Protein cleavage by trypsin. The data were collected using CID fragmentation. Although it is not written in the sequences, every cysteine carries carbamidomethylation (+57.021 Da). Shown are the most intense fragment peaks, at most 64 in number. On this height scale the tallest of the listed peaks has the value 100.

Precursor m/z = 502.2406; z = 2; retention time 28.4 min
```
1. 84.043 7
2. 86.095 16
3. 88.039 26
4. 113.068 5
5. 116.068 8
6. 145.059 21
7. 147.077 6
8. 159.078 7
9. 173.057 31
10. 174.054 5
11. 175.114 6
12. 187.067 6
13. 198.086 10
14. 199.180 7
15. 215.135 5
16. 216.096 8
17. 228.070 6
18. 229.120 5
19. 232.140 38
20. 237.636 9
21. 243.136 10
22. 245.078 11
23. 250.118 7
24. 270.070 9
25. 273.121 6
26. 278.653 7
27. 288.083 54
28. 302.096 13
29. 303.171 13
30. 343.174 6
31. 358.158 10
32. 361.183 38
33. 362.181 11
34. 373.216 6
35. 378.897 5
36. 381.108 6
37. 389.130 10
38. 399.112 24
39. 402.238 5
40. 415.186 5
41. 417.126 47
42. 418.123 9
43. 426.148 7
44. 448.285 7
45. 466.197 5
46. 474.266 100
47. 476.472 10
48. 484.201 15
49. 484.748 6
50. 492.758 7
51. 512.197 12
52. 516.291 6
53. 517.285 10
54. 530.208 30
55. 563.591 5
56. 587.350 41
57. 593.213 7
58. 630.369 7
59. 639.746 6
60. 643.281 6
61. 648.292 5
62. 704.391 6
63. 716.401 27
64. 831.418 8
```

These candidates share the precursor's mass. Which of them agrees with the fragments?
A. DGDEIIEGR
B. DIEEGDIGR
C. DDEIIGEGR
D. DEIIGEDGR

The answer is DGDEIIEGR, option A. Matching b and y ions: 11 for A, 3 for B, 3 for C and 3 for D.

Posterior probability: 0.99
Fragment annotation: y4 = 474.27 | b3 = 288.08 | b4 = 417.13 | y5 = 587.35 | y2 = 232.14 | y3 = 361.18 | b2 = 173.06 | b5 = 530.21 | y6 = 716.40 | a1 = 88.04 | b4-H2O = 399.11 | a2 = 145.06 | imm L/I = 86.10 | internal GDE = 302.10 | b5-H2O = 512.20 | internal DE = 245.08 | internal DEI = 358.16 | a4 = 389.13 | y4++ = 237.64 | b3-H2O = 270.07 | y7 = 831.42 | imm E-H2O = 84.04 | y3-H2O = 343.17 | y4-NH3++ = 229.12